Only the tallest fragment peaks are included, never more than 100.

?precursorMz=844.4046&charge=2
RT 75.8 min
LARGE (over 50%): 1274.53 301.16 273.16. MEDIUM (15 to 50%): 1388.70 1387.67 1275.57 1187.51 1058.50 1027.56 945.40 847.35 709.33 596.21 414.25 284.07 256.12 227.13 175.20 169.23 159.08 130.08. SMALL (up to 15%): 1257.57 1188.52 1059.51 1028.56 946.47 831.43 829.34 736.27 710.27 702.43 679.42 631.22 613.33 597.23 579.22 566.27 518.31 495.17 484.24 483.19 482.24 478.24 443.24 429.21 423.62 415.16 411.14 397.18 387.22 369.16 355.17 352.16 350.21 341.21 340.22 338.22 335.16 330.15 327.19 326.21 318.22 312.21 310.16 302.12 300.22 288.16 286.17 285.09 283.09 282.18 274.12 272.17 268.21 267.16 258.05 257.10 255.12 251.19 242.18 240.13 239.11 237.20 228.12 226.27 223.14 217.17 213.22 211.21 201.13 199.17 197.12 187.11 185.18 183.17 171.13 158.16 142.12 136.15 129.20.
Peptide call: NWLSELVHLTC[Carbamidomethyl]C[Carbamidomethyl]R (prob. 0.99)
Modifications: carbamidomethylation on C11 and carbamidomethylation on C12
Calculated monoisotopic mass: 1686.7970 Da
Mass error: -1.4 ppm
Intensity explained: 52%
Backbone bonds with an ion: 10 of 12
Source protein: Glycerol-3-phosphate acyltransferase 3 (GPAT3, Q53EU6)
Position in protein: 188-200
Precursor neutral mass: 1686.795 Da
Peak identities: 158.16 y1-NH3; 159.08 W immonium; 175.20 y1; 273.16 a2; 283.09 b2-H2O; 284.07 b2-NH3; 301.16 b2; 335.16 y2; 397.18 b3-NH3; 414.25 b3; 415.16 b3 isotope; 478.24 y3-NH3; 483.19 b4-H2O; 495.17 y3; 579.22 y4-NH3; 596.21 y4; 597.23 y4 isotope; 613.33 b5-NH3; 709.33 y5; 710.27 y5 isotope; 829.34 y6-NH3; 945.40 y7; 946.47 y7 isotope; 1058.50 y8; 1059.51 y8 isotope; 1187.51 y9; 1188.52 y9 isotope; 1257.57 y10-NH3; 1274.53 y10; 1275.57 y10 isotope; 1387.67 y11; 1388.70 y11 isotope

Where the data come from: Source organism: Homo sapiens. Sample details: run type: fraction series; strain: HCCLM3; material: cultured cells; health: hepatocellular carcinoma; medium: DMEM with 10% fetal bovine serum; extract: whole-cell lysate tryptic peptides, high-pH reversed-phase fractionated; fraction: 1. The digestion used trypsin. Fragment spectra were generated by HCD and measured on Q Exactive HF. Fragment m/z values are accurate only to about 0.5.